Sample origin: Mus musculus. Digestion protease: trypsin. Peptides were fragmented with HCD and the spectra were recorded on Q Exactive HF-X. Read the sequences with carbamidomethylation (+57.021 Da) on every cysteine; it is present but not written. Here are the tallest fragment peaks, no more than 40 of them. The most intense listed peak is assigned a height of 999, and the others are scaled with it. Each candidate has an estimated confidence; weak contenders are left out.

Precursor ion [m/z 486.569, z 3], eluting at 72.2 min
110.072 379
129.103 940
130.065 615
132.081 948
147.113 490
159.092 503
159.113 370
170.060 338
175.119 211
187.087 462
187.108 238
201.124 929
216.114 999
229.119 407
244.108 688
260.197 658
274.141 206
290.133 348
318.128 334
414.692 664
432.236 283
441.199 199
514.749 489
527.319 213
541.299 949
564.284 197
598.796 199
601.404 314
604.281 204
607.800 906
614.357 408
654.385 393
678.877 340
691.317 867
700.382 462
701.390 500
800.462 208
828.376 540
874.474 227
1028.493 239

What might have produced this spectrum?
GWSVSLHSGDAWR - firm, 99%

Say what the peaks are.
immonium H (110.072), immonium W (159.092), y1 (175.119), a2 (216.114), b2 (244.108), SVS internal (274.141), y7^2 (414.692), y3 (432.236), y9^2 (514.749), y10^2 (564.284), y11-18^2 (598.796), y5 (604.281), y11^2 (607.800), y6 (691.317), y7 (828.376), y9 (1028.493)

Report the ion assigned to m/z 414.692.
The m/z 414.692 peak is y7^2, meaning the last 7 residues (HSGDAWR), charge 2+.

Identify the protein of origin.
Myosin XVB (Myo15b, I7HPW8), residues 1689 to 1701.

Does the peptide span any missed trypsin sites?
The peptide contains none.